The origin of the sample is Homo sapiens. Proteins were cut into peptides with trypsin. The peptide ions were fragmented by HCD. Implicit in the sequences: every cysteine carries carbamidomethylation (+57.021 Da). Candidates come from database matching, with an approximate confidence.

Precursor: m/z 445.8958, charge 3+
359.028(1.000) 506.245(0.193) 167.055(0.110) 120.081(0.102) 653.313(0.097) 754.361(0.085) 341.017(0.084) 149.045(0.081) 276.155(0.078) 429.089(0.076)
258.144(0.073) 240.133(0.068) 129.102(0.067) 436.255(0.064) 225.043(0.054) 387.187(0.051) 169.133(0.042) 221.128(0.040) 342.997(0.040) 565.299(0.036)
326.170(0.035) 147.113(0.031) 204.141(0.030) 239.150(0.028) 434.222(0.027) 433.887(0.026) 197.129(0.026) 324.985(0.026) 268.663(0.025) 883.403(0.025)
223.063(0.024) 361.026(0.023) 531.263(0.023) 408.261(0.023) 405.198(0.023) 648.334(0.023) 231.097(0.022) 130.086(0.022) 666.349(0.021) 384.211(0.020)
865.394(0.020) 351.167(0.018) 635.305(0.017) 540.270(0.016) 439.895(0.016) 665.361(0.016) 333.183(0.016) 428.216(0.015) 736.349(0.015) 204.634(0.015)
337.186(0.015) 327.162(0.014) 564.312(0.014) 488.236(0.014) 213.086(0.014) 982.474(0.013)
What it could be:
1. QKPVQ(deam)TFTEEK: 99%
Modified residues: deamidation on Q5
Elemental formula: C59H94N14O21
Theoretical neutral mass: 1334.6718 Da
Mass error: -4.7 ppm
Share of listed intensity explained: 41%
Cleavages seen: 9 of 10
From protein: Tropomodulin-3 (TMOD3, Q9NYL9)
Location: 102-112
Species: Homo sapiens
Measured neutral mass: 1334.666 Da
Interpreted peaks:
y1: 147.11
y2: 276.16
y3: 405.20
y4: 506.25
y5: 653.31
y5++: 327.16
y6: 754.36
y7: 883.40
y8: 982.47
y9++: 540.27
y1-H2O: 129.10
y1-NH3: 130.09
y2-H2O: 258.14
y3-H2O: 387.19
y4-H2O: 488.24
y5-H2O: 635.31
y6-H2O: 736.35
y7-H2O: 865.39
y9-H2O++: 531.26
b2-H2O: 239.15
b2-NH3: 240.13
b2-H2O++: 120.08
b3-NH3: 337.19
b4-NH3: 436.26
b5-H2O: 564.31
b5-NH3: 565.30
b6-H2O: 665.36
b6-NH3: 666.35
b6-H2O++: 333.18
precursor-H2O+++: 439.90
int PVQ(deam): 326.17